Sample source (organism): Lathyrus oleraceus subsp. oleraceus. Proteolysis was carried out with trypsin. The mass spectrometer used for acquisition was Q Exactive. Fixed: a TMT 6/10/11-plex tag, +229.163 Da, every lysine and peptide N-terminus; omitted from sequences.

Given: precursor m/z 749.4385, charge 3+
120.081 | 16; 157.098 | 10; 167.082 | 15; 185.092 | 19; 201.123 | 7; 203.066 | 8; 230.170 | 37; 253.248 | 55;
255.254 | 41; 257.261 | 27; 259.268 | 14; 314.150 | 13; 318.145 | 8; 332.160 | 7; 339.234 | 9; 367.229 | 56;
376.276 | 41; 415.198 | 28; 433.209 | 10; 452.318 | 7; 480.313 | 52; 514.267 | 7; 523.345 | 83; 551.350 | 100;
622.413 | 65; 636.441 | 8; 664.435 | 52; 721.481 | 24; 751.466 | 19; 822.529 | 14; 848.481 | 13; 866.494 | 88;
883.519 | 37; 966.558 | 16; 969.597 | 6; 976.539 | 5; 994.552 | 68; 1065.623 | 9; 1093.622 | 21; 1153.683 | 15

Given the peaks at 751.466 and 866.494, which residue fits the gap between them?
A residue mass of 115.027, that of aspartate (D), matches the observed gap of 115.028.

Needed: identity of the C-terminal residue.
K, lysine.

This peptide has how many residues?
Residue count: 16.

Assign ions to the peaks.
376.276 → y1 +K
523.345 → y2 +F
622.413 → y3 +V
721.481 → y4 +V
822.529 → y5 +T
969.597 → y6 +F
1153.683 → y8 +PS
848.481 → y13 2+
367.229 → b1 +H
480.313 → b2 +L
551.350 → b3 +A
664.435 → b4 +L
751.466 → b5 +S
866.494 → b6 +D
994.552 → b7 +Q
1093.622 → b8 +V
976.539 → b7-H2O
339.234 → a1
452.318 → a2
636.441 → a4
966.558 → a7
1065.623 → a8
157.098 → int. PS-CO
167.082 → int. PS-H2O
185.092 → int. PS
201.123 → int. LS
203.066 → int. SD
314.150 → int. PSF-H2O
332.160 → int. PSF
433.209 → int. PSFT
120.081 → imm F
230.170 → cleaved tag

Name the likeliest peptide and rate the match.
HLALSDQVPSFTVVFK (99%)